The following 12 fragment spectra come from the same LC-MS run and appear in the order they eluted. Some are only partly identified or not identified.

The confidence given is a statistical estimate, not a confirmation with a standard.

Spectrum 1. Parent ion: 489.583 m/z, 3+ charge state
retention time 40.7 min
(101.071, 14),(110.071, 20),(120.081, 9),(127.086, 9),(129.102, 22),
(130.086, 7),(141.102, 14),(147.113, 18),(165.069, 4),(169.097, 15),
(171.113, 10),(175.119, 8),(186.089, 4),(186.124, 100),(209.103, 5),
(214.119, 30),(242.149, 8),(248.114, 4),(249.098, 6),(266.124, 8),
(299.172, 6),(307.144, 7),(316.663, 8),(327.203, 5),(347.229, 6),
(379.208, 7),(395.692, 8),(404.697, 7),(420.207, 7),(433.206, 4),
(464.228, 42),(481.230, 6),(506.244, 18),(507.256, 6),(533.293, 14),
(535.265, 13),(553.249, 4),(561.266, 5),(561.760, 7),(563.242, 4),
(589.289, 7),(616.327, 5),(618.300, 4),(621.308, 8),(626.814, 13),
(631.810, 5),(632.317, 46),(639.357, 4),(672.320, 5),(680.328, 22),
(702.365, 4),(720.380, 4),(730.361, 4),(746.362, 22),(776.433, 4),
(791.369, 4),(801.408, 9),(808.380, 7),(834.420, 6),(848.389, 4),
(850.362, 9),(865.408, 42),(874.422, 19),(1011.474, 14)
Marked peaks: 101.071 -> Imm-Q; 110.071 -> Imm-H; 141.102 -> int PA-CO; 169.097 -> int PA; 175.119 -> y1; 186.124 -> a2; 214.119 -> b2; 242.149 -> int IQ; 266.124 -> int QH; 316.663 -> y6^2; 327.203 -> b3; 379.208 -> int IQH; 464.228 -> y4; 506.244 -> y9^2; 535.265 -> y5; 561.266 -> y10-H2O^2; 561.760 -> y10-NH3^2; 618.300 -> y11-NH3^2; 626.814 -> y11^2; 632.317 -> y6; 702.365 -> b6-H2O; 720.380 -> b6; 746.362 -> y7; 834.420 -> b7; 874.422 -> y8; 1011.474 -> y9
Best candidate: NVIQHQNPAGMTR selected as M+1 (0.99)

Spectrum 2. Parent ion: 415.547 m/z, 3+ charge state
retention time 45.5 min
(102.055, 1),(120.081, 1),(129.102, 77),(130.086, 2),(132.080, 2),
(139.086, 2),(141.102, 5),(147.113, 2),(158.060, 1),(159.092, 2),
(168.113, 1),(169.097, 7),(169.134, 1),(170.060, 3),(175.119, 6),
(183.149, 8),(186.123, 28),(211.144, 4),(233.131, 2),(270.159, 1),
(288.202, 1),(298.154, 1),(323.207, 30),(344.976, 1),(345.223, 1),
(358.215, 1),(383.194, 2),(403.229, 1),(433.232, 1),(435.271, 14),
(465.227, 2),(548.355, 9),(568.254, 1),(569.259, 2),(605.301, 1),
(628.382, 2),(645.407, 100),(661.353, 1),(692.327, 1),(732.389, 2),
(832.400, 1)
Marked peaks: 102.055 -> Imm-E; 159.092 -> Imm-W; 175.119 -> y1; 298.154 -> b2-NH3; 345.223 -> y3; 433.232 -> y8-CH4SO^2; 465.227 -> y8^2; 832.400 -> y7
Best candidate: WKPPNEM(+15.99)VAR selected as M+1 (0.80)

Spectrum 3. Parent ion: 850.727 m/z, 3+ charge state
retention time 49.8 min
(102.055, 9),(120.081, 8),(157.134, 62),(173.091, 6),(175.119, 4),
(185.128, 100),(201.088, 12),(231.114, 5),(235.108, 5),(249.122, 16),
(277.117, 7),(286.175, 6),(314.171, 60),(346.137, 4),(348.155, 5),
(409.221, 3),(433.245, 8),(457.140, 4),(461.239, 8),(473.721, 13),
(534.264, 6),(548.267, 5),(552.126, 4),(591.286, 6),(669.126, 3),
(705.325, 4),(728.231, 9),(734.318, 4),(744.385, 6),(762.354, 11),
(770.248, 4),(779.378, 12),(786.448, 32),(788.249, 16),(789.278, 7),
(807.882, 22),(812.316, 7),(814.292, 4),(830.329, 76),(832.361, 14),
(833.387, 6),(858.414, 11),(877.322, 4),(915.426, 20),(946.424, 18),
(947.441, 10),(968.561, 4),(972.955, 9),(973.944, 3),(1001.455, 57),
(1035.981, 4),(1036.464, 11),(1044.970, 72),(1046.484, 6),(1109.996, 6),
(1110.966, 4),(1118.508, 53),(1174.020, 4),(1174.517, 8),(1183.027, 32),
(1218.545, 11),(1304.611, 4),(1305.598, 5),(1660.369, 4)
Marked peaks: 102.055 -> Imm-E; 120.081 -> Imm-F; 157.134 -> a2; 173.091 -> int AE-CO; 175.119 -> y1; 185.128 -> b2; 201.088 -> int AE; 235.108 -> int FS; 249.122 -> int EF-CO; 277.117 -> int EF; 286.175 -> a3; 314.171 -> b3; 348.155 -> int AEF; 433.245 -> a4; 461.239 -> b4; 473.721 -> y11^2; 534.264 -> y6; 548.267 -> b5; 591.286 -> y7; 705.325 -> y8; 762.354 -> y9; 779.378 -> y17^2; 807.882 -> y18^2; 832.361 -> y10-NH3; 858.414 -> y19^2; 915.426 -> y20^2; 946.424 -> y11; 972.955 -> y21^2; 1001.455 -> y22^2; 1035.981 -> y23-H2O^2; 1036.464 -> y23-NH3^2; 1044.970 -> y23^2; 1109.996 -> y24-NH3^2; 1118.508 -> y24^2; 1174.020 -> y25-H2O^2; 1174.517 -> y25-NH3^2; 1183.027 -> y25^2; 1218.545 -> y26^2
Best candidate: LAEFSGDNTGPRPSSSPSGNGGGSGTR selected as M+1 (0.99)

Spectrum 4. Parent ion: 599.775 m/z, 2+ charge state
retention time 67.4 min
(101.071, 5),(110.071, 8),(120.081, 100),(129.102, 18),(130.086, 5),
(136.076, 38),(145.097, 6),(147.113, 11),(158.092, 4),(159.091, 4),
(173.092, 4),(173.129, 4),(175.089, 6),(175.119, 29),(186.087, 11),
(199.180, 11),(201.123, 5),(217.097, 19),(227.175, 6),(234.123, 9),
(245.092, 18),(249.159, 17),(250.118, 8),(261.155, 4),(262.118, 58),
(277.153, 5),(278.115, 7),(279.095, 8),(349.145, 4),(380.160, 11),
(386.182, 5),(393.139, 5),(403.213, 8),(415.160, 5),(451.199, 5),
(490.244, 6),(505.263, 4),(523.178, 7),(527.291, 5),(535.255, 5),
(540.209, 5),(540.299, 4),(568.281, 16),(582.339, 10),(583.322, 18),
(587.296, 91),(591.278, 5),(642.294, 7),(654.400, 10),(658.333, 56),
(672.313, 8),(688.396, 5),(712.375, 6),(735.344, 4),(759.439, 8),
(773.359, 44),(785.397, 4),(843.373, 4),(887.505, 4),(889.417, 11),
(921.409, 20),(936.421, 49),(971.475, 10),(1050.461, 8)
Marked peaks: 120.081 -> Imm-F; 136.076 -> Imm-Y; 158.092 -> y1-NH3; 175.119 -> y1; 234.123 -> a2; 245.092 -> b2-NH3; 250.118 -> int NY-CO; 262.118 -> b2; 278.115 -> int NY; 279.095 -> int YD; 386.182 -> y3-NH3; 393.139 -> int NYD; 403.213 -> y3; 490.244 -> y4; 523.178 -> b4-NH3; 540.209 -> b4; 587.296 -> y5; 658.333 -> y6; 773.359 -> y7; 936.421 -> y8; 1050.461 -> y9
Best candidate: FNYDAPSPMR selected as M+1 (0.99)

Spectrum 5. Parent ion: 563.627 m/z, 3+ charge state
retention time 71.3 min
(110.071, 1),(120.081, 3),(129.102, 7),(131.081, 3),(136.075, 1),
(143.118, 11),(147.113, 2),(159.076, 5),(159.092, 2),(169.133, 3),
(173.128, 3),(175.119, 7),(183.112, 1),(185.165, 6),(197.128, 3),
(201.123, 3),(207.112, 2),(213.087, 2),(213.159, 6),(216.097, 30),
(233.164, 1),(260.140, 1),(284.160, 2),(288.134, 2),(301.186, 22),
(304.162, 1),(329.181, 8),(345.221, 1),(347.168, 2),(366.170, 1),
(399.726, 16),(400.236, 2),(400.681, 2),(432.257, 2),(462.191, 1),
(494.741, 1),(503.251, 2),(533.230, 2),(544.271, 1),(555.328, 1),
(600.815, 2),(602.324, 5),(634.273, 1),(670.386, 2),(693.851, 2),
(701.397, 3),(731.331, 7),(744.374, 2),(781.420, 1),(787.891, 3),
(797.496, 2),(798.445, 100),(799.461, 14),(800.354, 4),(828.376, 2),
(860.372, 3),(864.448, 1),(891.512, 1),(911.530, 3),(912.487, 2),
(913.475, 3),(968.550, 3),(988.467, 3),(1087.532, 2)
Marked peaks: 159.092 -> Imm-W; 173.128 -> a2; 175.119 -> y1; 183.112 -> b2-H2O; 201.123 -> b2; 284.160 -> b3-H2O; 347.168 -> y3; 366.170 -> y7^2; 462.191 -> y4; 494.741 -> y9^2; 533.230 -> y5; 544.271 -> y10^2; 600.815 -> y11^2; 634.273 -> y6; 693.851 -> y12^2; 731.331 -> y7; 744.374 -> y13^2; 787.891 -> y14^2; 860.372 -> y8; 988.467 -> y9; 1087.532 -> y10
Best candidate: ISTWLVKEPTADGDR selected as M+1 (0.99)

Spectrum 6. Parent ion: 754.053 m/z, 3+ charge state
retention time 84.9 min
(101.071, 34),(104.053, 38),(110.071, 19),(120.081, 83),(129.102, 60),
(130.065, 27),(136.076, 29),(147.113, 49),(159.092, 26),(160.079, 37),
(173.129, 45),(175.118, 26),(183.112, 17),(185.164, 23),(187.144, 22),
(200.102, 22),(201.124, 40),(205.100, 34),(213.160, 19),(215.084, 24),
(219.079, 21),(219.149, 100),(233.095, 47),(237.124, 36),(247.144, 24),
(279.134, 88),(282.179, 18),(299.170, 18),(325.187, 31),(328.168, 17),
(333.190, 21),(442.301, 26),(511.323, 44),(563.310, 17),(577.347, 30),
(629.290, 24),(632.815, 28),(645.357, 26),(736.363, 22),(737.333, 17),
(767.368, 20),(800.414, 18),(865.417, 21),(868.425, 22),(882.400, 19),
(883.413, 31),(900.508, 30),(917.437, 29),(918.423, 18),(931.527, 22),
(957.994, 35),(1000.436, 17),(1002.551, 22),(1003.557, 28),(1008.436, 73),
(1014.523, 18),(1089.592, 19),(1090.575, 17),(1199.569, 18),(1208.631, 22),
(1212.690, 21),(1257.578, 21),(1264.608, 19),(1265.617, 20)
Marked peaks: 101.071 -> Imm-Q; 110.071 -> Imm-H; 120.081 -> Imm-F; 129.102 -> y1-H2O; 136.076 -> Imm-Y; 147.113 -> y1; 185.164 -> a2; 213.160 -> b2; 577.347 -> b5; 629.290 -> y12^2; 737.333 -> y14^2; 917.437 -> y9; 1003.557 -> b9; 1257.578 -> y12
Best candidate: LVHNLPLN(+0.98)TPDQSTFYGGTGK (0.20) / LVHNLPLNTPDQSTFYGGTGK selected as M+1 (0.20)
Either deamidation, or the instrument picked a heavier isotope.

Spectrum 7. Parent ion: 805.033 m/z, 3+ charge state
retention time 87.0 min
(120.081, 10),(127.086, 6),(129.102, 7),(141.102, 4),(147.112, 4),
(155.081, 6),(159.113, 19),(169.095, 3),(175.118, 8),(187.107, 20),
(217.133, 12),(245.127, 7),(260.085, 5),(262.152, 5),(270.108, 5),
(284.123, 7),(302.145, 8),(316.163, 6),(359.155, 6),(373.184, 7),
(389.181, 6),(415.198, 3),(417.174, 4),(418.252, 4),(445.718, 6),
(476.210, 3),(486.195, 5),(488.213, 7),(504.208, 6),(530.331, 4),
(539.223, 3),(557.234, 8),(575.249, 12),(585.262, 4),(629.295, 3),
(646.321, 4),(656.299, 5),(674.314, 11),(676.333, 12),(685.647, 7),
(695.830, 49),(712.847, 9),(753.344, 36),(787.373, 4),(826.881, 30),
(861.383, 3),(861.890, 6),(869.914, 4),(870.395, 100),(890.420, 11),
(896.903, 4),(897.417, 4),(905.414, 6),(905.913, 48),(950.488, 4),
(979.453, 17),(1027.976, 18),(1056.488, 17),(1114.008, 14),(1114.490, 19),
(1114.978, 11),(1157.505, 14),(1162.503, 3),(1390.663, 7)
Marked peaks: 120.081 -> Imm-F; 127.086 -> int GP-CO; 155.081 -> int GP; 159.113 -> a2; 169.095 -> b2-H2O; 175.118 -> y1; 187.107 -> b2; 245.127 -> y2-NH3; 260.085 -> int SDG; 262.152 -> y2; 270.108 -> int DGP; 284.123 -> b3-H2O; 316.163 -> int PFA; 359.155 -> b4; 373.184 -> int ERS; 417.174 -> int DGPF; 418.252 -> y3; 445.718 -> y7^2; 585.262 -> b6-H2O; 646.321 -> a7; 656.299 -> b7-H2O; 674.314 -> b7; 676.333 -> y5; 695.830 -> y12^2; 753.344 -> y13^2; 826.881 -> y14^2; 861.383 -> y15-H2O^2; 861.890 -> y15-NH3^2; 870.395 -> y15^2; 890.420 -> y7; 896.903 -> y16-H2O^2; 905.913 -> y16^2; 979.453 -> y17^2; 1027.976 -> y18^2; 1056.488 -> y19^2; 1114.008 -> y20^2; 1157.505 -> y21^2; 1390.663 -> y12
Best candidate: VSDGPFASFN(+0.98)GTVQDVDEERSR (0.99)

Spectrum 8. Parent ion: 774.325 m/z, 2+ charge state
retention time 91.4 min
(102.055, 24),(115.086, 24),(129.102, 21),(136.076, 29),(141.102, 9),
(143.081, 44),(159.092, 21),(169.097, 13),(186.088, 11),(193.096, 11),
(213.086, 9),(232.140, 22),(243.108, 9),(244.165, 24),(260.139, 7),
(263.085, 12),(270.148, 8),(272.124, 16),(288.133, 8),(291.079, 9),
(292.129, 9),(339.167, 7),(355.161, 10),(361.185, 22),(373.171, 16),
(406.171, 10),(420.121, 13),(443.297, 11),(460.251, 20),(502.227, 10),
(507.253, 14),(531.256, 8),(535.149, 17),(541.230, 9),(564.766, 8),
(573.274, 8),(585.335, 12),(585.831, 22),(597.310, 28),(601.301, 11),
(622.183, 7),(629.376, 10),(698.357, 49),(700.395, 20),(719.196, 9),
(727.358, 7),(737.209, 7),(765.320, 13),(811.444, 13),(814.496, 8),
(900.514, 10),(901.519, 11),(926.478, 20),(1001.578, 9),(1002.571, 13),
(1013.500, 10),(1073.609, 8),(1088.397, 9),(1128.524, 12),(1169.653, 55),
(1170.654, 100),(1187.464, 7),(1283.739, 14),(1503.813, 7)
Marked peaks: 102.055 -> Imm-E; 232.140 -> y2; 263.085 -> a2; 291.079 -> b2; 361.185 -> y3; 420.121 -> b3; 460.251 -> y4; 507.253 -> y9^2; 535.149 -> b4; 564.766 -> y10^2; 597.310 -> y5; 622.183 -> b5; 698.357 -> y6; 719.196 -> b6-H2O; 737.209 -> b6; 765.320 -> precursor-H2O^2; 811.444 -> y7; 1013.500 -> y9; 1088.397 -> b9; 1128.524 -> y10; 1187.464 -> b10
Best candidate: C(+39.99)FEDSDITHVEGR (0.75)

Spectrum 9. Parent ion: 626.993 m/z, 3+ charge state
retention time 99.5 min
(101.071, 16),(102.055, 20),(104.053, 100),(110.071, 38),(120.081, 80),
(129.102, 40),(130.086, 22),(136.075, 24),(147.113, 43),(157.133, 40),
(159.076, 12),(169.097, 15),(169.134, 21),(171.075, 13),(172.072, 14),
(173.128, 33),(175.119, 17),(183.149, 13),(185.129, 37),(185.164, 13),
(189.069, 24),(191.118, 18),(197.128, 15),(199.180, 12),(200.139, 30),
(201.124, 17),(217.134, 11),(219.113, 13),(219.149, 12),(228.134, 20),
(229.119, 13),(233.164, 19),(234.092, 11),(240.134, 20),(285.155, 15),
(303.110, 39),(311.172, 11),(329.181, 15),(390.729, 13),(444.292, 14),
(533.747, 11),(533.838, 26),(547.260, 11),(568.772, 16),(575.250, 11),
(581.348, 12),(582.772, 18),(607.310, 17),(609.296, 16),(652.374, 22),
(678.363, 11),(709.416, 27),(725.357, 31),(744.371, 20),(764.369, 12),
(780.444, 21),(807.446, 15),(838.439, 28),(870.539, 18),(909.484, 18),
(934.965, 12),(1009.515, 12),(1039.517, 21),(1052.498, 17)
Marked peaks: 102.055 -> Imm-E; 104.053 -> Imm-M; 110.071 -> Imm-H; 175.119 -> y1; 390.729 -> y8^2; 444.292 -> y4; 581.348 -> y5; 709.416 -> y7; 725.357 -> b7; 780.444 -> y8; 838.439 -> b8; 909.484 -> y9
Best candidate: DGRPVAELMEAGAHVIGR selected as M+1 (0.90)

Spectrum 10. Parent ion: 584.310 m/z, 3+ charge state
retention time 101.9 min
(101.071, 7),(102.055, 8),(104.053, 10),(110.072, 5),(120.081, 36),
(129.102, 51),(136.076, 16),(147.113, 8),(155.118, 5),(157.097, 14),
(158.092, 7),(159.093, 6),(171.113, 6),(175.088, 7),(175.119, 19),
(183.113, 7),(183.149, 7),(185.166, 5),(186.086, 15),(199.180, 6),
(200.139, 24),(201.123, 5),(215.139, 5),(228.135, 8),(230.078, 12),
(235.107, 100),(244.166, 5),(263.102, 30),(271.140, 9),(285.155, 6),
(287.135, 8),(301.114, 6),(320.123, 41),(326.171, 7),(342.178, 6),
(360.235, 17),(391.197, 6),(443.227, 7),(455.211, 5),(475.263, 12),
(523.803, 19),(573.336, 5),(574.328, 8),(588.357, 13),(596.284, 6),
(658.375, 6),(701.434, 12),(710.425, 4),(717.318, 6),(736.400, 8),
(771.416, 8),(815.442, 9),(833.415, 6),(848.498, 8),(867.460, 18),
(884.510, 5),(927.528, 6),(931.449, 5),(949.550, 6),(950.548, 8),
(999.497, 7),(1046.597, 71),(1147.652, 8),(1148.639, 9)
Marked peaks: 120.081 -> Imm-F; 129.102 -> int GV-CO; 157.097 -> int GV; 158.092 -> y1-NH3; 175.119 -> y1; 186.086 -> int NA; 235.107 -> a2; 263.102 -> b2; 271.140 -> int GVN; 285.155 -> int VNA; 287.135 -> int NAT; 320.123 -> b3; 342.178 -> int GVNA; 360.235 -> y3; 475.263 -> y4; 523.803 -> y9^2; 574.328 -> y10^2; 701.434 -> y6; 736.400 -> y14-NH3^2; 848.498 -> y7; 949.550 -> y8; 1046.597 -> y9; 1147.652 -> y10
Best candidate: DFGVNATPTFLIN(+0.98)GKR (0.65) / DFGVNATPTFIIN(+0.98)GKR (0.30)
Mass alone cannot separate the I and L versions.

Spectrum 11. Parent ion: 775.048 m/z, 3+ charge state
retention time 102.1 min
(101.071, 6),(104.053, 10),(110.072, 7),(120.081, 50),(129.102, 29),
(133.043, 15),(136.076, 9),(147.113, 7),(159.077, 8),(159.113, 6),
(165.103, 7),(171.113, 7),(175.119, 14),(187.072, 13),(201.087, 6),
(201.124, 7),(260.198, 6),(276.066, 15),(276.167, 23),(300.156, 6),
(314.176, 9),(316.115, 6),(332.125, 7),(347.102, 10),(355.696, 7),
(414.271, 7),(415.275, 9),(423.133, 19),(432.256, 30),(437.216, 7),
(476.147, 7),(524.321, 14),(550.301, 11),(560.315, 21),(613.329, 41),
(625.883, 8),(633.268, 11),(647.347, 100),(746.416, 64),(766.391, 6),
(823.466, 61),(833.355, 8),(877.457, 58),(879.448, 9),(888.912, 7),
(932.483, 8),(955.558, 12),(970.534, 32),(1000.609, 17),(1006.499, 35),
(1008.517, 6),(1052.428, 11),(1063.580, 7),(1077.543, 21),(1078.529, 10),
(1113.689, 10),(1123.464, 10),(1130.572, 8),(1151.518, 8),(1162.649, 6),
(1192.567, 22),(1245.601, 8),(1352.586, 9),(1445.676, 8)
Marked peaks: 101.071 -> Imm-Q; 104.053 -> Imm-M; 120.081 -> Imm-F; 133.043 -> Imm-C(cam); 159.077 -> a2; 175.119 -> y1; 187.072 -> b2; 201.087 -> int AE; 201.124 -> int VT; 276.066 -> int C(+57.02)D; 276.167 -> y2; 300.156 -> b3; 316.115 -> int DAE; 332.125 -> int AEM; 347.102 -> int C(+57.02)DA; 355.696 -> b8^2; 423.133 -> int FC(+57.02)D; 432.256 -> y4; 476.147 -> int C(+57.02)DAE; 560.315 -> y5; 613.329 -> b7; 633.268 -> int PIFC(+57.02)D; 647.347 -> y6; 746.416 -> y7; 823.466 -> b9; 877.457 -> y8; 970.534 -> b10; 1006.499 -> y9; 1077.543 -> y10; 1130.572 -> b11; 1192.567 -> y11; 1245.601 -> b12; 1352.586 -> y12; 1445.676 -> b14
Best candidate: DALKGGAPIFC(+57.02)DAEMVSQGVTR selected as M+1 (0.99)

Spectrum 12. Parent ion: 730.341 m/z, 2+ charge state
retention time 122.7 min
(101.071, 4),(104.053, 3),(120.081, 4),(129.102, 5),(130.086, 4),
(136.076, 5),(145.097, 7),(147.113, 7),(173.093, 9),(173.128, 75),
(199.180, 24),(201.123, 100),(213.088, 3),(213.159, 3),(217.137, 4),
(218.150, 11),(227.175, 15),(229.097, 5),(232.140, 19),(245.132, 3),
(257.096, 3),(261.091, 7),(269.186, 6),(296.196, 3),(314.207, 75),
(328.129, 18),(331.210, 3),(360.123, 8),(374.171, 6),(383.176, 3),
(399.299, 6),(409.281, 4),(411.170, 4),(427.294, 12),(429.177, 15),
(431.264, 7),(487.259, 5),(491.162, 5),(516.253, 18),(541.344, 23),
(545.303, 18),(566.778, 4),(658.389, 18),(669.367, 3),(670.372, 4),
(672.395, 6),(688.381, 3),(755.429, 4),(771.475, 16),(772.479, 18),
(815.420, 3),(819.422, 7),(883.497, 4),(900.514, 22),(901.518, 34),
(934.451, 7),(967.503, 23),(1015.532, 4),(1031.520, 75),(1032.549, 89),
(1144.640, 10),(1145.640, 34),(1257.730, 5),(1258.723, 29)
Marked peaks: 104.053 -> Imm-M; 229.097 -> a2; 232.140 -> y2; 257.096 -> b2; 328.129 -> b3; 331.210 -> y3; 411.170 -> b4-H2O; 429.177 -> b4; 491.162 -> int PDMM(+15.99); 516.253 -> y9^2; 541.344 -> y5; 566.778 -> y10^2; 688.381 -> y6; 819.422 -> y7; 934.451 -> y8; 967.503 -> y9-CH4SO
Best candidate: C(+39.99)IATPDMM(+15.99)PLVGR (0.55) / C(+39.99)IATPDM(+15.99)MPLVGR (0.20)
Localization is not certain.

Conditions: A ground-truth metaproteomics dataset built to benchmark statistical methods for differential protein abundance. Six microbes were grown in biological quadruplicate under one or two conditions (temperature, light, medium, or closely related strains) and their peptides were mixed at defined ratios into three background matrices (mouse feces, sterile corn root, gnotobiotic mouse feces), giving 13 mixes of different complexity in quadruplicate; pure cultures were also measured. enzyme=trypsin. The fragmentation method was HCD, and the measurements were made on Orbitrap Exploris 480.